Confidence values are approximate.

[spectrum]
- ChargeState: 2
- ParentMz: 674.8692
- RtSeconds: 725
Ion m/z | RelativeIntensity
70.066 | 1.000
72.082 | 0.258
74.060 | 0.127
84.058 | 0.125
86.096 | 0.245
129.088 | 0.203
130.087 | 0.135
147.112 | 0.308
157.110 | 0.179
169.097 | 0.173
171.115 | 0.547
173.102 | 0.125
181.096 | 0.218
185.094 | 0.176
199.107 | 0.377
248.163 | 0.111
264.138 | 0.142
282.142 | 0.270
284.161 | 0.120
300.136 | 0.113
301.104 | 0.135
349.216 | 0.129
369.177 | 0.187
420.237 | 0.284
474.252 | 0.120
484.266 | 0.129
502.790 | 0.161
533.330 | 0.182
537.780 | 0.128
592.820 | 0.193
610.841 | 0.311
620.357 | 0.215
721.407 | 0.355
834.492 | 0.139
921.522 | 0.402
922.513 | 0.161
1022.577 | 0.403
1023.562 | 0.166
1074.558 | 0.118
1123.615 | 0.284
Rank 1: GAPTTSLTSIATTK
Match confidence: firm
Modified residues: none
Molecular formula: C57H101N15O22
Calculated monoisotopic mass: 1347.7246 Da
Mass error: -0.5 ppm
Explained intensity: 68%
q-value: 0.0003
Taxon: Apis mellifera
Order not fixed by the main ion series: G1-A2
Fragment annotation: 147.112 y1, 248.163 y2, 349.216 y3, 420.237 y4, 533.330 y5, 620.357 y6, 721.407 y7, 834.492 y8, 921.522 y9, 1022.577 y10, 1123.615 y11, 610.841 y12 2+, 130.087 y1-NH3, 502.790 y10-H2O 2+, 169.097 int AP, 171.115 int PT-CO, 181.096 int PT-H2O, 199.107 int PT, 70.066 Imm-P, 74.060 Imm-T, 86.096 Imm-L/I, 922.513 y9 M+1

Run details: The biological source of the sample is Apis mellifera. The sample: material: sperm; time: adult male, 2-3 weeks after emergence; method: MudPIT, strong cation exchange then C18, Agilent QTOF. The protease used was trypsin.